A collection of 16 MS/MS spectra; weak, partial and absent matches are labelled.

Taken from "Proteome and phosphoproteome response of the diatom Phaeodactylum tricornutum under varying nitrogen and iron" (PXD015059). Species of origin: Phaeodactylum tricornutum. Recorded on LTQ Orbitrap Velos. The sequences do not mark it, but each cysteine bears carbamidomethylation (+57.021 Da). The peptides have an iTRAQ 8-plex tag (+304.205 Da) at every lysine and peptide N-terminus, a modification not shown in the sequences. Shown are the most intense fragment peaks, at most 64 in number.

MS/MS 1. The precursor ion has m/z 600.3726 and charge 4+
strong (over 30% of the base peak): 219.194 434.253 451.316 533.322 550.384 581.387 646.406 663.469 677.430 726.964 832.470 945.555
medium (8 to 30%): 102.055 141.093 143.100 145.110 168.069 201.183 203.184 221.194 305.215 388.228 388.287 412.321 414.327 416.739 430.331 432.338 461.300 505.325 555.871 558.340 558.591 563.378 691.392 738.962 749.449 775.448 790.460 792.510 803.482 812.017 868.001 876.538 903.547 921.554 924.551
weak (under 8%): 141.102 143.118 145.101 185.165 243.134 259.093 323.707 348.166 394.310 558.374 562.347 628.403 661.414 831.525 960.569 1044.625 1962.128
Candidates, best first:
* EVIEGIVKEELVK via the M+1 peak	very strong
Explained peaks:
451.316: y1
550.384: y2
663.469: y3
792.510: y4
921.554: y5
677.430: y6^2+
726.964: y7^2+
812.017: y9^2+
876.538: y10^2+
434.253: b1
533.322: b2
646.406: b3
775.448: b4
832.470: b5
945.555: b6
1044.625: b7
738.962: b8^2+
803.482: b9^2+
868.001: b10^2+
924.551: b11^2+
903.547: y5-H2O
505.325: a2
243.134: internal IE
259.093: internal EE
562.347: internal KE
661.414: internal VKE
691.392: internal KEE
790.460: internal VKEE
102.055: E immonium
305.215: intact tag

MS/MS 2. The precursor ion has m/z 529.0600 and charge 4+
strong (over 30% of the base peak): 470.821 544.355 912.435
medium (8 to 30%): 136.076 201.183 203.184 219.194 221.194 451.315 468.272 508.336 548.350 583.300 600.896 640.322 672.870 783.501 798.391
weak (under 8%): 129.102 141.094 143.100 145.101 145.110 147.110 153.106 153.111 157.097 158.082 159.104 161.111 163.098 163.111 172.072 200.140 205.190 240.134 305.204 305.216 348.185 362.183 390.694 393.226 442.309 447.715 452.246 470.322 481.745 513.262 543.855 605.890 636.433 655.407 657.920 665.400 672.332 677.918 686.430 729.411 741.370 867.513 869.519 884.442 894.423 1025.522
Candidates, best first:
* YDGTGNIFGKK via the M+1 peak	very strong
Explained peaks:
451.315: y1
442.309: y2^2+
470.821: y3^2+
544.355: y4^2+
600.896: y5^2+
657.920: y6^2+
686.430: y7^2+
468.272: b1
583.300: b2
640.322: b3
741.370: b4
798.391: b5
912.435: b6
1025.522: b7
677.918: y7-NH3^2+
894.423: b6-H2O
884.442: a6
172.072: internal GN
136.076: Y immonium
305.216: intact tag

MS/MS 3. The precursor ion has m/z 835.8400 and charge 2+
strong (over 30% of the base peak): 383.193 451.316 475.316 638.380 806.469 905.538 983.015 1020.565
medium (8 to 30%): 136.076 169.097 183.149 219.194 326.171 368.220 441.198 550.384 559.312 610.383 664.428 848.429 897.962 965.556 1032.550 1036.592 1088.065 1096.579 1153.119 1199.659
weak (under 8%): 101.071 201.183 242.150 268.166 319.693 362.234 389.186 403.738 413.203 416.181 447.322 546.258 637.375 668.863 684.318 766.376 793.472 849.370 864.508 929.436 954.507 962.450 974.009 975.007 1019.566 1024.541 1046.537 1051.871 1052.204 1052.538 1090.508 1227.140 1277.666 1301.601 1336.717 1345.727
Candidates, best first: not identified

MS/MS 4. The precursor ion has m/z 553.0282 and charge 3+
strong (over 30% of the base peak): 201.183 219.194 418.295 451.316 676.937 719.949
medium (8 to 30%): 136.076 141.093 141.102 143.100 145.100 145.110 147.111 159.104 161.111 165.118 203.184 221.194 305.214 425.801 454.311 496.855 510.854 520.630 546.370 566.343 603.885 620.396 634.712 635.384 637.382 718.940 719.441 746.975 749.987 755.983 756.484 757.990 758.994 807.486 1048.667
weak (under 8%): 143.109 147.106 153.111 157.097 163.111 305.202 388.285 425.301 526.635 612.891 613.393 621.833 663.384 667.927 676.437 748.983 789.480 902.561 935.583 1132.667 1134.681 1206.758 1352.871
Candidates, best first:
* LKGLADK	very strong
Explained peaks:
451.316: y1
566.343: y2
637.382: y3
807.486: y5
620.396: y6^2+
418.295: b1
425.801: b2^2+
454.311: b3^2+
510.854: b4^2+
546.370: b5^2+
1206.758: b6
603.885: b6^2+
789.480: y5-H2O
305.214: intact tag

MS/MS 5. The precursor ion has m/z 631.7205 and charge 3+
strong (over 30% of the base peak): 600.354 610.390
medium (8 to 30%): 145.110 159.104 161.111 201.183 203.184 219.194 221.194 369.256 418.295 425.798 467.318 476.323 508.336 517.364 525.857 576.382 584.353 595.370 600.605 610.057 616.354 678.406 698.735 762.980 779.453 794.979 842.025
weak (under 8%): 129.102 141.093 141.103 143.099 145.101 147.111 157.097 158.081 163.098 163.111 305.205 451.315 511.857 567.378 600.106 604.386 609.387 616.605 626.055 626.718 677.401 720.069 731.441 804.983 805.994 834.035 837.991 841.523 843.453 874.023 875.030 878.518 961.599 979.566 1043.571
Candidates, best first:
* KITVTM[Oxidation]SGK	very strong
Explained peaks:
451.315: y1
508.336: y2
595.370: y3
843.453: y5
1043.571: y7
369.256: b1^2+
425.798: b2^2+
476.323: b3^2+
525.857: b4^2+
576.382: b5^2+
678.406: y4-CH4SO
779.453: y5-CH4SO
878.518: y6-CH4SO
979.566: y7-CH4SO
467.318: b3-H2O^2+
567.378: b5-H2O^2+
610.390: precursor-CH4SO^3+
626.055: precursor-NH3^3+

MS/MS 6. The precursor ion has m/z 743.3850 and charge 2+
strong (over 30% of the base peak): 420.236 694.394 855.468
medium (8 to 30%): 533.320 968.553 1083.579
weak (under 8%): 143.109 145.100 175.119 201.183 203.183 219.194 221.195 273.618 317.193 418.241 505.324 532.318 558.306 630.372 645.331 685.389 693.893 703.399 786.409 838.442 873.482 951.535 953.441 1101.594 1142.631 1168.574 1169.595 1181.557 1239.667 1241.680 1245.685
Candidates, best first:
* DIPLSAS[Phospho]TAAR	moderate
* DIPLS[Phospho]ASTAAR	very weak
Positional isomers that this scan does not fully resolve.
Explained peaks, assuming the first:
175.119: y1
317.193: y3
418.241: y4
953.441: y9
420.236: b1
533.320: b2
630.372: b3
1169.595: b8
558.306: y6-H3PO4
645.331: y7-H3PO4
855.468: y9-H3PO4
968.553: y10-H3PO4
1142.631: b9-H3PO4
505.324: a2
694.394: precursor-H3PO4^2+

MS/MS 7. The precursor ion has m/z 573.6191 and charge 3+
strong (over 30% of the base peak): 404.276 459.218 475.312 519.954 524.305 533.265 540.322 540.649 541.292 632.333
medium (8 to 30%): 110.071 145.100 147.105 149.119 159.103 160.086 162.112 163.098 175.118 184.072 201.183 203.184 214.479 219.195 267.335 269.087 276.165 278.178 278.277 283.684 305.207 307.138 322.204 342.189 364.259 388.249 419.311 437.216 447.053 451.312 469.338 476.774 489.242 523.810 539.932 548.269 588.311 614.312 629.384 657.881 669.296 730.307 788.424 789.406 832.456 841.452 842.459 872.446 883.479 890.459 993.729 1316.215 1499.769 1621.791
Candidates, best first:
* VAPGCTVVSTS[Phospho]TR	weak
* VAPGCTVVST[Phospho]STR	very weak
* VAPGCTVVS[Phospho]TSTR	very weak
Positional isomers that this scan does not fully resolve.
Explained peaks, assuming the first:
175.118: y1
276.165: y2
730.307: y6
404.276: b1
475.312: b2
629.384: b4
789.406: b5
890.459: b6
533.265: y5-H3PO4
632.333: y6-H3PO4
832.456: y8-H3PO4
872.446: b6-H2O
305.207: intact tag

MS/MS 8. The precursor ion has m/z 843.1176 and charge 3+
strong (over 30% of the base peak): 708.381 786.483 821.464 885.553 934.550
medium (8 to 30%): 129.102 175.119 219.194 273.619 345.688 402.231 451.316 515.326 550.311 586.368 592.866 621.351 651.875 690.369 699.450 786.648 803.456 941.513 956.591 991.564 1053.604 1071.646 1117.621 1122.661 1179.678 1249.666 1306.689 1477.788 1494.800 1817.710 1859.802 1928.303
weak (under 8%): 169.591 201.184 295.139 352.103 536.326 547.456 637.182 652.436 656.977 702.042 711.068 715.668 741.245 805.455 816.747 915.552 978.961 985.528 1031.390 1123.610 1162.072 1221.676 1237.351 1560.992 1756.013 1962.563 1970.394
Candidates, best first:
* SSAASLLGSGNGPS[Phospho]AVSLANLLR via the M+1 peak	very strong
Explained peaks:
175.119: y1
515.326: y4
586.368: y5
699.450: y6
786.483: y7
885.553: y8
956.591: y9
550.311: b3
621.351: b4
708.381: b5
821.464: b6
934.550: b7
991.564: b8
1249.666: b11
1306.689: b12
1122.661: y11-H3PO4
1179.678: y12-H3PO4
1494.800: y16-H3PO4
690.369: b5-H2O
803.456: b6-H2O
1117.621: b10-H2O
1221.676: a11

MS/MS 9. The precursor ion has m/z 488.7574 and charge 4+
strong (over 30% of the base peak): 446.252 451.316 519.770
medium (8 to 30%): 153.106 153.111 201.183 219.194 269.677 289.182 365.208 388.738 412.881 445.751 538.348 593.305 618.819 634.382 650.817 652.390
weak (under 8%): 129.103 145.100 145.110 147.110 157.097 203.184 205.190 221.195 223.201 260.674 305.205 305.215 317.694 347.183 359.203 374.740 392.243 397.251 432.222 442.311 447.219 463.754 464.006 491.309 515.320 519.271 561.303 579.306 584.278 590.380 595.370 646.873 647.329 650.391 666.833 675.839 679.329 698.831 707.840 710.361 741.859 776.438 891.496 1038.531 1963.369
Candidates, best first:
* RAPFDM[Oxidation]FDGGSK	very strong
Explained peaks:
451.316: y1
538.348: y2
269.677: y2^2+
595.370: y3
652.390: y4
388.738: b4^2+
891.496: b5
446.252: b5^2+
1038.531: b6
519.770: b6^2+
593.305: b7^2+
650.817: b8^2+
679.329: b9^2+
707.840: b10^2+
260.674: y2-H2O^2+
289.182: y3-H2O^2+
634.382: y4-H2O
317.694: y4-H2O^2+
515.320: b2-NH3
698.831: b10-H2O^2+
305.215: intact tag

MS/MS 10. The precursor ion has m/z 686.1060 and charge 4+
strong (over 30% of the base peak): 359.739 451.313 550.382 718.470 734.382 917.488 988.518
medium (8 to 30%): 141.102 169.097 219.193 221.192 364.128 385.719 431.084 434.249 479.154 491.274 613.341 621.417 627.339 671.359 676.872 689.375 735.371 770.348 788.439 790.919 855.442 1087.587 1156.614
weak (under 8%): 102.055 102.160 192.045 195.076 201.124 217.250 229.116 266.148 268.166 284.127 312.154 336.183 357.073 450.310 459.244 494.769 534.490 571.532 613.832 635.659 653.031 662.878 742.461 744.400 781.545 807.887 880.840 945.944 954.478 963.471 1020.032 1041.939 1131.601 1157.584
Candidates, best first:
* EGPTVEAVS[Phospho]PVDLETDPAVK	very strong
Explained peaks:
451.313: y1
550.382: y2
621.417: y3
718.470: y4
359.739: y4^2+
744.400: y11^2+
434.249: b1
491.274: b2
689.375: b4
788.439: b5
917.488: b6
988.518: b7
1087.587: b8
671.359: b4-H2O
1156.614: b9-H3PO4
141.102: internal PA-CO
169.097: internal PA
201.124: internal TV
229.116: internal VE
268.166: internal PAV
312.154: internal PVD
364.128: internal VS[Phospho]P
479.154: internal S[Phospho]PVD
102.055: E immonium

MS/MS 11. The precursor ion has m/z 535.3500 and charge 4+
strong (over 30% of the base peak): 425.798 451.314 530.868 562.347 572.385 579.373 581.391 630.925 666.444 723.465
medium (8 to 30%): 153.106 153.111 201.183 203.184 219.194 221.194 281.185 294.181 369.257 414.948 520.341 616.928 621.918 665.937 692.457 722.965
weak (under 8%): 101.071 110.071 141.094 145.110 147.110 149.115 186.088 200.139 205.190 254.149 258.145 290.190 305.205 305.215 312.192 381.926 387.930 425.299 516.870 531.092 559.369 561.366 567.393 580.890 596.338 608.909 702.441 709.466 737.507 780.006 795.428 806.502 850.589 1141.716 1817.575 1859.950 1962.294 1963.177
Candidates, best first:
* KIPLTVANLQK via the M+1 peak	very strong
Explained peaks:
451.314: y1
579.373: y2
290.190: y2^2+
692.457: y3
806.502: y4
737.507: b1
369.257: b1^2+
850.589: b2
425.798: b2^2+
530.868: b4^2+
581.391: b5^2+
630.925: b6^2+
666.444: b7^2+
723.465: b8^2+
780.006: b9^2+
561.366: y2-H2O
562.347: y2-NH3
572.385: b5-H2O^2+
621.918: b6-H2O^2+
186.088: internal AN
294.181: internal PLT-H2O
312.192: internal PLT
596.338: internal PLTVAN
101.071: Q immonium
305.215: intact tag

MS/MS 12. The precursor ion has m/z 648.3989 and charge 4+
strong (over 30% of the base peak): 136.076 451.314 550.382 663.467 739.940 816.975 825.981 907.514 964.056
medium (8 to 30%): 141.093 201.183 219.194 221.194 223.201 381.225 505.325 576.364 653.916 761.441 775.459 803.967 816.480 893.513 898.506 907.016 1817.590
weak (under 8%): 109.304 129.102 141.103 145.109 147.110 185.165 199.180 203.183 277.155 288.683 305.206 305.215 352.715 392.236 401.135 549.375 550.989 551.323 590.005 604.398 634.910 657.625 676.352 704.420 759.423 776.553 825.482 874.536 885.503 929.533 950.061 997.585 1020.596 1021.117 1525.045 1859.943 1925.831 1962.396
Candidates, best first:
* SLAQGLKGDATYLIVK via the M+1 peak	very strong
Explained peaks:
451.314: y1
550.382: y2
663.467: y3
776.553: y4
505.325: b2
576.364: b3
704.420: b4
761.441: b5
653.916: b7^2+
739.940: b9^2+
775.459: b10^2+
825.981: b11^2+
907.514: b12^2+
964.056: b13^2+
1020.596: b14^2+
816.975: b11-H2O^2+
898.506: b12-H2O^2+
277.155: internal YL
136.076: Y immonium
305.215: intact tag

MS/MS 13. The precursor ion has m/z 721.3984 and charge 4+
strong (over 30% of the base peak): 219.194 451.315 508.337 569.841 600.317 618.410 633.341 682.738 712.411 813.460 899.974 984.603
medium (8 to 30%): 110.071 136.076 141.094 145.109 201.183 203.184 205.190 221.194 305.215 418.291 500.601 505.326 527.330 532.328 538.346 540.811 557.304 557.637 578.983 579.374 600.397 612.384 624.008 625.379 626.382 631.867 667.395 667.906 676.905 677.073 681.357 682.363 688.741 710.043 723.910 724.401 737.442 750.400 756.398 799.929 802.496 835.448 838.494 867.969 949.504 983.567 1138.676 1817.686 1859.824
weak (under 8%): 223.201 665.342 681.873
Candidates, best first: unassigned

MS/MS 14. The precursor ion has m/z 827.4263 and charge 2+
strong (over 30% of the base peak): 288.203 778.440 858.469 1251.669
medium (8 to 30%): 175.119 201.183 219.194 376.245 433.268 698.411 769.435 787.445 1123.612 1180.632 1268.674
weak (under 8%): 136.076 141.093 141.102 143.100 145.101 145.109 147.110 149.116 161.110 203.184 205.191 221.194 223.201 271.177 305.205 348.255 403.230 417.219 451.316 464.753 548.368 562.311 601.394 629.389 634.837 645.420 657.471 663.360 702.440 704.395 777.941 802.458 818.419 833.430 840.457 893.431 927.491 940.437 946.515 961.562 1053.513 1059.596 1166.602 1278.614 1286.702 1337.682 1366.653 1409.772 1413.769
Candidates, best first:
* ARPS[Phospho]ADRP[Oxidation]DIR	moderate
* ARP[Oxidation]S[Phospho]ADRPDIR	very weak
Positional isomers that this scan does not fully resolve.
Explained peaks, assuming the first:
175.119: y1
288.203: y2
403.230: y3
858.469: y7
1278.614: y10
376.245: b1
629.389: b3
1366.653: b9
271.177: y2-NH3
840.457: y7-H2O
927.491: y8-H3PO4
1180.632: y10-H3PO4
698.411: b4-H3PO4
769.435: b5-H3PO4
1268.674: b9-H3PO4
634.837: b9-H3PO4^2+
348.255: a1
601.394: a3
778.440: precursor-H3PO4^2+
818.419: precursor-H2O^2+

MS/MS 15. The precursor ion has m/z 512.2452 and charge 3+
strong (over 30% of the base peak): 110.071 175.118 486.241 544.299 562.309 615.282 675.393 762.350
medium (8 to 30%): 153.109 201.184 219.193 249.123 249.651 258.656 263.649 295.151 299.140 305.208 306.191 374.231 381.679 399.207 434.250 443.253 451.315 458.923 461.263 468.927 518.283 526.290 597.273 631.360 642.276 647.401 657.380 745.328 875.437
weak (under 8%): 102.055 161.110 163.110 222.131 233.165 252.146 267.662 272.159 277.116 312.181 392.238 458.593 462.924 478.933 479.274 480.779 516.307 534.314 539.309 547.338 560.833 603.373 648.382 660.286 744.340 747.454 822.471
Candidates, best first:
* SST[Phospho]LFESSHR	weak
* SS[Phospho]TLFESSHR	very weak
* S[Phospho]STLFESSHR	very weak
Positional isomers that this scan does not fully resolve.
Explained peaks, assuming the first:
175.118: y1
312.181: y2
399.207: y3
486.241: y4
615.282: y5
762.350: y6
381.679: y6^2+
875.437: y7
392.238: b1
479.274: b2
660.286: b3
295.151: y2-NH3
597.273: y5-H2O
299.140: y5-H2O^2+
744.340: y6-H2O
745.328: y6-NH3
461.263: b2-H2O
562.309: b3-H3PO4
642.276: b3-H2O
675.393: b4-H3PO4
822.471: b5-H3PO4
249.123: internal FE-CO
277.116: internal FE
102.055: E immonium
110.071: H immonium
305.208: intact tag

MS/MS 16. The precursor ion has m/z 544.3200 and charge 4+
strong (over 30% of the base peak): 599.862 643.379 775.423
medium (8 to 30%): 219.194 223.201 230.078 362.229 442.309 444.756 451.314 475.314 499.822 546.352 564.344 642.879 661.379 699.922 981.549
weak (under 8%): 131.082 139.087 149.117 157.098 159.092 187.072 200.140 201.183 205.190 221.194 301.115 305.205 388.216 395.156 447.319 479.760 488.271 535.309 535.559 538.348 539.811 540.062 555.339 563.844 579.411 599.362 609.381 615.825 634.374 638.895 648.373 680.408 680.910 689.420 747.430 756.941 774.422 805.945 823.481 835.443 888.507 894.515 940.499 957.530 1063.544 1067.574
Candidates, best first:
* GLADNLSAEDKK via the M+1 peak	very strong
Explained peaks:
451.314: y1
442.309: y2^2+
499.822: y3^2+
564.344: y4^2+
599.862: y5^2+
643.379: y6^2+
699.922: y7^2+
756.941: y8^2+
362.229: b1
475.314: b2
546.352: b3
661.379: b4
775.423: b5
888.507: b6
555.339: y4-H2O^2+
634.374: y6-H2O^2+
805.945: y9-NH3^2+
957.530: b7-H2O
447.319: a2
747.430: a5
539.811: precursor-NH3^4+
187.072: internal AD
230.078: internal DN
301.115: internal ADN
540.062: precursor-NH3^4+ isotope